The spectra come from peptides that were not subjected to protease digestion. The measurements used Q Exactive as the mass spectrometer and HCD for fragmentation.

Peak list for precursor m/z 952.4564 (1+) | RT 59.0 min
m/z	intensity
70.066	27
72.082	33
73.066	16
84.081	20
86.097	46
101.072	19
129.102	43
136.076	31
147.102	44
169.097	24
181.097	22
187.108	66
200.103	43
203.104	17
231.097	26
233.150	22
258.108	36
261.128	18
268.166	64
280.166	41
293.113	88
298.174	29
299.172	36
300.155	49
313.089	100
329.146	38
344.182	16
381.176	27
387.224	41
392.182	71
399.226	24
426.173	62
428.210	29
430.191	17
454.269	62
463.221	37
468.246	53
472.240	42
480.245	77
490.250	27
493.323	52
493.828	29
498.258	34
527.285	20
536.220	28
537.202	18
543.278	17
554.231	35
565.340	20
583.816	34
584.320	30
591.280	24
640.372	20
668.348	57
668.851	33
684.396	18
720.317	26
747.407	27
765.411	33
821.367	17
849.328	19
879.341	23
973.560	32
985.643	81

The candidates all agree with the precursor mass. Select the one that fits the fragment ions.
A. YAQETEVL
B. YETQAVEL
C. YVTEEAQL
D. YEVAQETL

Chosen: D (YEVAQETL). Matching b and y ions: 1 for A, 2 for B, 1 for C and 8 for D.

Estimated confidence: 90%
Fragment matches:
72.082: immonium V
86.097: immonium L/I
101.072: immonium Q
136.076: immonium Y
233.150: y2
293.113: b2
299.172: int(VAQ)
300.155: int(EVA)
329.146: int(AQE)
344.182: y3-H2O
392.182: b3
430.191: int(AQET)
463.221: b4
472.240: y4-H2O
490.250: y4
543.278: y5-H2O
591.280: b5
720.317: b6
821.367: b7